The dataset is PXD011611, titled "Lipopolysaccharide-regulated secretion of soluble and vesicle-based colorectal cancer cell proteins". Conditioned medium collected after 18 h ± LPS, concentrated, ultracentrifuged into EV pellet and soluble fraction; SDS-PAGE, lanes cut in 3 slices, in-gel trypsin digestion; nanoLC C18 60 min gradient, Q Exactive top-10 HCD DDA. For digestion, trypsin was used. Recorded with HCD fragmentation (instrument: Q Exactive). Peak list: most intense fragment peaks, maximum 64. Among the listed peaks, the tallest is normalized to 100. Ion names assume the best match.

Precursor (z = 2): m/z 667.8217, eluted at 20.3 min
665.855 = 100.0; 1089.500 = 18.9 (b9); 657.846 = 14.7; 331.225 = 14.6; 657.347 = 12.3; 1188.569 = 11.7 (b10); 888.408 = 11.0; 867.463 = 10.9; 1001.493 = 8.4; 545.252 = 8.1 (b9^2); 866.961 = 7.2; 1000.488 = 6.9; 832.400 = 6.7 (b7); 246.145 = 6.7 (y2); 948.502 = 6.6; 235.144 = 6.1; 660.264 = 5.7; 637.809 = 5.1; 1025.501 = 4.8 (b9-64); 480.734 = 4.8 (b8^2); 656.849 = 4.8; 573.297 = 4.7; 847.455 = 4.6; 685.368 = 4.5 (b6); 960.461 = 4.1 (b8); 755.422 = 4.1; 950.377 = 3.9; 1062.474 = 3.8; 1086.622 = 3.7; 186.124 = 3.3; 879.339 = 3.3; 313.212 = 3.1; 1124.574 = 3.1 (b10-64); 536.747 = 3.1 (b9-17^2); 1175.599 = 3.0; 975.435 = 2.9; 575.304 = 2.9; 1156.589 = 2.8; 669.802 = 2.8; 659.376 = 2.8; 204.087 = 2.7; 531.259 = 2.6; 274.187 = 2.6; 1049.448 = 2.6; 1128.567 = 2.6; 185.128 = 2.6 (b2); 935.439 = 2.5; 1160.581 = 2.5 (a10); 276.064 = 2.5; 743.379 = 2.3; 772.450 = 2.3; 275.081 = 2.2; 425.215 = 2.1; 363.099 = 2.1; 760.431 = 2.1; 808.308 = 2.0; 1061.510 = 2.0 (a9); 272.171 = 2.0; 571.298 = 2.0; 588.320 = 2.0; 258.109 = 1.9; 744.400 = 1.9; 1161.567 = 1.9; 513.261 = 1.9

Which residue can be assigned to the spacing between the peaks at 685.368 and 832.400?
gap=147.032; residue=methionine (M) with oxidation; residue mass=147.035

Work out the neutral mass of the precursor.
1333.629 Da [(m/z − 1.00728) × 2].

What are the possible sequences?
ALSRQEM[Oxidation]QEVQ
Certainty: 0.99
Lower-ranked matches: none found

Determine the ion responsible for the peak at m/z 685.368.
Identity of m/z 685.368: b6 - the first 6 residues (ALSRQE), charge 1+.

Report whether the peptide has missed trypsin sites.
Yes, 1; the enzyme did not cut after R4.